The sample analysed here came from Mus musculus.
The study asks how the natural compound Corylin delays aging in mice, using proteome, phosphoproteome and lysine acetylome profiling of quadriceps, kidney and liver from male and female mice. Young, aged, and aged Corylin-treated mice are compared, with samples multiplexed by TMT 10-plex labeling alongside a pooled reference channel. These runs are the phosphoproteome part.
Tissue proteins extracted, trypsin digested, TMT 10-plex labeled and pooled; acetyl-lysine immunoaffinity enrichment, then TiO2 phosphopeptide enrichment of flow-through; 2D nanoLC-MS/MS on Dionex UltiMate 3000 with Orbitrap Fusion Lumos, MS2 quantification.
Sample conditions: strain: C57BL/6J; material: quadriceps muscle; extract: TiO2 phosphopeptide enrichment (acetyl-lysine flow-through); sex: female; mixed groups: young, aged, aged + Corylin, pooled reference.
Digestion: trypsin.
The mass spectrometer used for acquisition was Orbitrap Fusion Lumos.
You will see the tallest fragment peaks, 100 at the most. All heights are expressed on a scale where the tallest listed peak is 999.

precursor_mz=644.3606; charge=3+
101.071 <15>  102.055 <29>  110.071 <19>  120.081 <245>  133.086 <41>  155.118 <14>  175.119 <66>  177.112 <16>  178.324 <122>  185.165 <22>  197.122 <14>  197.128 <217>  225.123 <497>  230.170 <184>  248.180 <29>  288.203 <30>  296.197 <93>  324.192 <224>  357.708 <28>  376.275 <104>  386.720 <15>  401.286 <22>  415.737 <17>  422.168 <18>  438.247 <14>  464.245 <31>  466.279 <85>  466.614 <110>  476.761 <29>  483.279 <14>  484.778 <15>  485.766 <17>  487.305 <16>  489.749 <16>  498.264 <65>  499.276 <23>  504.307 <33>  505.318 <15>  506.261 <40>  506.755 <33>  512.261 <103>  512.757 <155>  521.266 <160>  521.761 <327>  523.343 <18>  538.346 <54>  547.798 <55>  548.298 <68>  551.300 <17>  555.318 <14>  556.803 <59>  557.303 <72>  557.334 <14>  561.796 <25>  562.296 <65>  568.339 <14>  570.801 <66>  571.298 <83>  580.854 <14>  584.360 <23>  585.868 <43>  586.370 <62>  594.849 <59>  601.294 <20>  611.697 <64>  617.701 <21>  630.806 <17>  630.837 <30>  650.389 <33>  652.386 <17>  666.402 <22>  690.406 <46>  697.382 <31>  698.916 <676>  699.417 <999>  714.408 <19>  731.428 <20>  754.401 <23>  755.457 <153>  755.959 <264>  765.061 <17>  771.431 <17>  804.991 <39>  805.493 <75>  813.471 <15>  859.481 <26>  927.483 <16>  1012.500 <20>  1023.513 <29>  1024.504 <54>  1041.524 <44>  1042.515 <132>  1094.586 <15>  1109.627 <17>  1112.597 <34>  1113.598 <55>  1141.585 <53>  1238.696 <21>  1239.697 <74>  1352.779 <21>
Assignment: (ac)-S(ph)LVIPEK(tmt)FQHILR, probability 0.99
Elemental formula: C84[13C]4H145N21[15N]O24P
Backbone bonds with an ion: 11 of 12
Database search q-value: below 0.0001
Order taken from the database: S1-L2
Marked peaks: 101.071: immonium Q, 102.055: immonium E, 110.071: immonium H, 120.081: immonium F, 175.119: y(1), 225.123: b(2)-H3PO4, 230.170: cleaved tag, 288.203: y(2), 324.192: b(3)-H3PO4, 401.286: y(3), 422.168: b(3), 538.346: y(4), 584.360: internal PEK(tmt), 585.868: y(7)^2, 586.370: y(7)^2 M+1, 611.697: p-H3PO4^3, 650.389: y(8)^2, 666.402: y(5), 690.406: y(9)-NH3^2, 698.916: y(9)^2, 699.417: y(9)^2 M+1, 731.428: internal PEK(tmt)F, 755.457: y(10)^2, 755.959: y(10)^2 M+1, 804.991: y(11)^2, 805.493: y(11)^2 M+1, 813.471: y(6), 859.481: internal PEK(tmt)FQ